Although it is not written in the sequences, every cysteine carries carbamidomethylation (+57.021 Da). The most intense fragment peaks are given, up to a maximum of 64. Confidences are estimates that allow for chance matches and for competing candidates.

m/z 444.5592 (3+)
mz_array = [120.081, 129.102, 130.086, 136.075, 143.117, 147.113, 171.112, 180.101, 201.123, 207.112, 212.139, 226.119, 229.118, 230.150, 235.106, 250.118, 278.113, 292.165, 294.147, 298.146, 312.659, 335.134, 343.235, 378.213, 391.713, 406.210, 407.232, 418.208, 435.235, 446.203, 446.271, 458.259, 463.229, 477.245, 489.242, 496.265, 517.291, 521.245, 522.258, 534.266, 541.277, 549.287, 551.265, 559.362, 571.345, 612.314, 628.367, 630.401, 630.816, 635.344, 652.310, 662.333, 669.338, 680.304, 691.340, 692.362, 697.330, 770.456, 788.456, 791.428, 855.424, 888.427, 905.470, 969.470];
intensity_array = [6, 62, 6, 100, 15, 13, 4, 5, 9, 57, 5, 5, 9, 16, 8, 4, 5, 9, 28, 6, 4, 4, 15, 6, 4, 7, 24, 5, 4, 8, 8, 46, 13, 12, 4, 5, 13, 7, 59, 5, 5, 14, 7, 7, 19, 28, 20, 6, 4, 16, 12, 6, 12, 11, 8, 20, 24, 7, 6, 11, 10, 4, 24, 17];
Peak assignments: 147.113 [y1 +K] | 294.147 [y2 +M(+15.99)] | 407.232 [y3 +L] | 522.258 [y4 +D] | 635.344 [y5 +L] | 692.362 [y6 +G] | 855.424 [y7 +Y] | 969.470 [y8 +N] | 549.287 [y9++ +K] | 630.816 [y10++ +Y] | 235.106 [b2 +AY] | 477.245 [b4 +KN] | 697.330 [b6 +YG] | 129.102 [y1-H2O] | 130.086 [y1-NH3] | 230.150 [y2-CH4SO] | 343.235 [y3-CH4SO] | 458.259 [y4-CH4SO] | 571.345 [y5-CH4SO] | 628.367 [y6-CH4SO] | 791.428 [y7-CH4SO] | 905.470 [y8-CH4SO] | 680.304 [b6-NH3] | 207.112 [a2] | 669.338 [a6] | 143.117 [int. GL-CO] | 171.112 [int. GL] | 201.123 [int. LD-CO] | 229.118 [int. LD] | 250.118 [int. NY-CO] | 278.113 [int. NY] | 292.165 [int. YK] | 335.134 [int. NYG] | 406.210 [int. YKN] | 463.229 [int. KNYG] | 136.075 [Imm-Y]
Potential peptides:
1. AYKNYGLDLM(+15.99)K [99%]
PTMs: oxidation on M10 | Precursor mass error: -2.5 ppm | Explained intensity: 79% | Backbone bonds with an ion: 10 of 10 | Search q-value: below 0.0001 | Protein's organism: Sordaria macrospora | Order taken from the database: none

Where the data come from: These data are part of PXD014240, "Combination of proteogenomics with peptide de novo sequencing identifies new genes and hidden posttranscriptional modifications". Taxon: Sordaria macrospora. The sample: strain: R19027 (wild type); genotype: wild type; genome: PRJNA391581; material: mycelium; time: 7 days; medium: BMM liquid medium; method: trypsin digestion, pH 8. Cleaved with trypsin.